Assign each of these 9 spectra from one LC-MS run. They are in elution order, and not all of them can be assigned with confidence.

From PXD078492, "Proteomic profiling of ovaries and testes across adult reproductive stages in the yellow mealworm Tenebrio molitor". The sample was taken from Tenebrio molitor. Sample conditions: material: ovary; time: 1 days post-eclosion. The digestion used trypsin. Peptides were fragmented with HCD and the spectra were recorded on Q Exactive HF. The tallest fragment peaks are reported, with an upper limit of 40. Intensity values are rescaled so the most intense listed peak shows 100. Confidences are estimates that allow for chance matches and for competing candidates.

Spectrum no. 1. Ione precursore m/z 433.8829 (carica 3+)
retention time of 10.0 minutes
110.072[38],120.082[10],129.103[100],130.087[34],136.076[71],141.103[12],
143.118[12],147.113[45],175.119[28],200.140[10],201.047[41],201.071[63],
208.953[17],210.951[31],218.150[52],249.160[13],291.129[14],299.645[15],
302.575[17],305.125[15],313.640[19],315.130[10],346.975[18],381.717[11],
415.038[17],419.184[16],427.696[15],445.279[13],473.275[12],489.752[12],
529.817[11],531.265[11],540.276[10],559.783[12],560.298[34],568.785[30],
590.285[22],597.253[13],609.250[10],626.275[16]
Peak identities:
| m/z | ion |
|---|---|
| 110.072 | Imm-H |
| 129.103 | y_1-18 |
| 130.087 | y_1-17 |
| 147.113 | y_1 |
| 200.140 | y_2-18 |
| 218.150 | y_2 |
| 305.125 | b_5-17^2 |
| 313.640 | b_5^2 |
| 419.184 | b_7-17^2 |
| 427.696 | b_7^2 |
| 609.250 | b_5-17 |
| 626.275 | b_5 |
Top candidate: KEC[+57.0215]AHVEIDAK (75%); else anything else (25%)

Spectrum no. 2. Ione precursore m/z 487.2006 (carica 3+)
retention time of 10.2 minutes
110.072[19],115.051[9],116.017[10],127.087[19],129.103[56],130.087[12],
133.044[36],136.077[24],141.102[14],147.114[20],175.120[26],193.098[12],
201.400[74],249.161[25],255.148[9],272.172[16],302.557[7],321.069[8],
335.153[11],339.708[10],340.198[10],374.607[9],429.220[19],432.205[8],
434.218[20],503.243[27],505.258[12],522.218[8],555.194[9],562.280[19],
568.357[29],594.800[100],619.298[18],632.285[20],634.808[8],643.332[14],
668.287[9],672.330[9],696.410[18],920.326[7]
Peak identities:
| m/z | ion |
|---|---|
| 110.072 | Imm-H |
| 133.044 | Imm-C(cam) |
| 175.120 | y_1 |
| 255.148 | y_2-17 |
| 272.172 | y_2 |
| 432.205 | y_3 |
| 503.243 | y_4 |
| 522.218 | b_4-18 |
| 632.285 | y_5 |
| 668.287 | b_6 |
Top candidate: IC[+57.0215]HEGAC[+57.0215]EAC[+57.0215]PR (98%)
Precursor error: -0.2 ppm
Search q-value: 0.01

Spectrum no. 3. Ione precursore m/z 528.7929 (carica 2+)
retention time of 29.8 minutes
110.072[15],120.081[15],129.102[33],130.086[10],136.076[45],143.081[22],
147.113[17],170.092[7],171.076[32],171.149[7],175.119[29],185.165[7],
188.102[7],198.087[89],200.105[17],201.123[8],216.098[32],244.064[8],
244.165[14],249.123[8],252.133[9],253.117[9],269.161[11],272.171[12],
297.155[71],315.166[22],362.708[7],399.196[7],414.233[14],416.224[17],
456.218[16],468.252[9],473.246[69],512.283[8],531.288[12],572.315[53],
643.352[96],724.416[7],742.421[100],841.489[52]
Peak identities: none made
Top candidate: none found

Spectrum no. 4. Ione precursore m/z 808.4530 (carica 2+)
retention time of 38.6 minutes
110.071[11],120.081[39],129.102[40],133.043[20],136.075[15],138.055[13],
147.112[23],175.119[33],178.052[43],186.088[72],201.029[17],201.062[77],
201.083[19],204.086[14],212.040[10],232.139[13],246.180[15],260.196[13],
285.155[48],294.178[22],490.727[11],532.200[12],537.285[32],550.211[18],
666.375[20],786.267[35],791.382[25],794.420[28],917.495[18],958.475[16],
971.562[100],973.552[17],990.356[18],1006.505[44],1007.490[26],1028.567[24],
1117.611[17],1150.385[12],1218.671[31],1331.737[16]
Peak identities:
| m/z | ion |
|---|---|
| 129.102 | y_1-18 |
| 147.112 | y_1 |
| 186.088 | b_2 |
| 246.180 | y_2 |
| 285.155 | b_3 |
| 666.375 | y_12^2 |
| 917.495 | y_8 |
| 1117.611 | y_10 |
| 1218.671 | y_11 |
| 1331.737 | y_12 |
Top candidate: GQVLTTVNNKDTVVK (90%)
Precursor error: -1.6 ppm
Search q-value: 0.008

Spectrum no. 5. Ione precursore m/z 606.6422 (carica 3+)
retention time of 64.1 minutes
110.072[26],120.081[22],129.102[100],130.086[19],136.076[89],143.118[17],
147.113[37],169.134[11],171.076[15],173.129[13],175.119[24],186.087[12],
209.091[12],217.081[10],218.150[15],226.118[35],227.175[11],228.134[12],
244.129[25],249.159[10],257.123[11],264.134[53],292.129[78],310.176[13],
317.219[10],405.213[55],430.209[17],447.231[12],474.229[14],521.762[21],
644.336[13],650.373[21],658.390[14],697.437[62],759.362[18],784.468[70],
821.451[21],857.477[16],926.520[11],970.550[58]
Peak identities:
| m/z | ion |
|---|---|
| 110.072 | Imm-H |
| 129.102 | y_1-18 |
| 130.086 | y_1-17 |
| 136.076 | Imm-Y |
| 147.113 | y_1 |
| 217.081 | b_2 |
| 218.150 | y_2 |
| 317.219 | y_3 |
| 658.390 | y_6 |
| 821.451 | y_7 |
Top candidate: SELHSLNSEYNNIVAK (90%)
Precursor error: +5.1 ppm
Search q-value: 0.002

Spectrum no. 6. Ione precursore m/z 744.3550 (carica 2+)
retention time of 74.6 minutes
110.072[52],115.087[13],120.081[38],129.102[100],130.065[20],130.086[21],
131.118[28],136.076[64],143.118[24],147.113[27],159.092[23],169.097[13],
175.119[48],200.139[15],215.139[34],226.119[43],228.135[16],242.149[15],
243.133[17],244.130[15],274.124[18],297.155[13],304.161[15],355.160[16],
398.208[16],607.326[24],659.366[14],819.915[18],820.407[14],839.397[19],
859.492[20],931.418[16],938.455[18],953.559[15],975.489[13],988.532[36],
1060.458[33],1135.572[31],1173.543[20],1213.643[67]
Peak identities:
| m/z | ion |
|---|---|
| 115.087 | a_2 |
| 120.081 | Imm-F |
| 136.076 | Imm-Y |
| 175.119 | y_1 |
| 226.119 | b_3-18 |
| 244.130 | b_3 |
| 297.155 | b_4-18 |
| 304.161 | y_2 |
| 931.418 | y_7 |
| 1060.458 | y_8 |
| 1173.543 | y_9 |
Top candidate: AATALEETYFSER (95%)
Precursor error: +1.0 ppm
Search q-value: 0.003

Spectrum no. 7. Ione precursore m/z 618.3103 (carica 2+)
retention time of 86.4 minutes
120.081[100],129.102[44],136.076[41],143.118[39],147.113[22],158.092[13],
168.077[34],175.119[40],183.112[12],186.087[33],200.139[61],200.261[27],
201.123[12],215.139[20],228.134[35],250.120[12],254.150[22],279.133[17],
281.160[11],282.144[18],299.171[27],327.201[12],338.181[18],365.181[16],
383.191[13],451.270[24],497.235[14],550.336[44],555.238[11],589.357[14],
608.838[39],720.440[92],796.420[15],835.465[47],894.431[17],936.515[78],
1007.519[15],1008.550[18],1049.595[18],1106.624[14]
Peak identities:
| m/z | ion |
|---|---|
| 136.076 | Imm-Y |
| 158.092 | y_1-17 |
| 175.119 | y_1 |
| 338.181 | y_2 |
| 451.270 | y_3 |
| 550.336 | y_4 |
Top candidate: SM[+15.9949]YRMVLYR isolated at M+1 (20%); else IC[+57.0215]LYFTQYK (15%); else anything else (65%)

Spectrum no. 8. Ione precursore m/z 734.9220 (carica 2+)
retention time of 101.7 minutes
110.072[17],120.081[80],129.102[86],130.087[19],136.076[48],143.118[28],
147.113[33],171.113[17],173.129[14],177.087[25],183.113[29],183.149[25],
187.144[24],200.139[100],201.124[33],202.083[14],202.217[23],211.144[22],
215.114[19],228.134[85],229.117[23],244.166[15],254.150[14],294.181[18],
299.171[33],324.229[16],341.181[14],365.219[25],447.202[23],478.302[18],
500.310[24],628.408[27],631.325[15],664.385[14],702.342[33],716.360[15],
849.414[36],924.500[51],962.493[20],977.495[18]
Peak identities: none made
Top candidate: unidentified

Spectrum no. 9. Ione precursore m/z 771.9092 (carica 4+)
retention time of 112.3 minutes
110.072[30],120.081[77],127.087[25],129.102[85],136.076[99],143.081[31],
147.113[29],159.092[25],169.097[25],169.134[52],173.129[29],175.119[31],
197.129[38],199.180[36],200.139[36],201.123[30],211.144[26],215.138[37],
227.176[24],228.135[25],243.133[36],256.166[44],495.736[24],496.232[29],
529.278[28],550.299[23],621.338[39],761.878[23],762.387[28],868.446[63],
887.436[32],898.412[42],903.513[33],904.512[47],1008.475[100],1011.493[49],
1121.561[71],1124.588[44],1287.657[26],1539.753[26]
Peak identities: none made
Top candidate: none found